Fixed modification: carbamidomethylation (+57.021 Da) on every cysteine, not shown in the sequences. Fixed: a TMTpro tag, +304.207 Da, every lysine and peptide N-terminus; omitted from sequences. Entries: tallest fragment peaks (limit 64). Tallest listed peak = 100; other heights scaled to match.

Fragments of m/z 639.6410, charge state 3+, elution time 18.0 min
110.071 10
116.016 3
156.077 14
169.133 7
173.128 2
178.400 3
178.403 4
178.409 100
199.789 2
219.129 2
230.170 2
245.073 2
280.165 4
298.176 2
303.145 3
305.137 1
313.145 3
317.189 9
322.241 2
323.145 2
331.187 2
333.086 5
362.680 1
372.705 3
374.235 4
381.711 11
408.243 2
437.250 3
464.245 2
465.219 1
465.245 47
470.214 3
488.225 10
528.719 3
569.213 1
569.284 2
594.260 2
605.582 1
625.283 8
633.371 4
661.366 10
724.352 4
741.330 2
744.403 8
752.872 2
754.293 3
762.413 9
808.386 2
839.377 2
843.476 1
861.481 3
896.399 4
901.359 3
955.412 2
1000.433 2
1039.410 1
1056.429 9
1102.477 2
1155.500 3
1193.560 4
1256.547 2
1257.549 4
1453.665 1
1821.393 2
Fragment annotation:
mz,ion
156.077,y1+
303.145,y2+
488.225,y4+
625.283,y5+
313.145,y5++
724.352,y6+
362.680,y6++
839.377,y7+
896.399,y8+
1056.429,y9+
528.719,y9++
1155.500,y10+
1256.547,y11+
465.245,b1+
661.366,b3+
762.413,b4+
861.481,b5+
1193.560,b8+
470.214,y4-H2O+
1039.410,y9-NH3+
744.403,b4-H2O+
843.476,b5-H2O+
437.250,a1+
633.371,a3+
280.165,int(PVT-H2O)
298.176,int(PVT)
323.145,int(HGQ)
333.086,int(CGD)
110.071,immonium H
Assignment: CPVTVCGDVHGQFH, 0.99
Modified residues: only the fixed ones | Molecular formula: C76[13C]7H126N22[15N]2O24S2 | Calculated monoisotopic mass: 1915.8994 Da | Precursor mass error: +0.9 ppm | Share of listed intensity explained: 48% | Cleavages seen: 11 of 13 | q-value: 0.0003 | Termini: one end was not made by the enzyme | Residues whose order the peaks leave open: P2-V3, G11-Q12

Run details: Sampled organism(s): Homo sapiens. Sample details: strain: HCT116; material: cell lysate; extract: soluble fraction after 48-58 °C heat gradient; multiplexed treatments: water control, O-acetyl-ADP-ribose, ADP-ribose, nicotinamide, NAD, AMP (1 mM each). The sample was digested using trypsin. The fragmentation method was HCD, and the measurements were made on Orbitrap Fusion Lumos.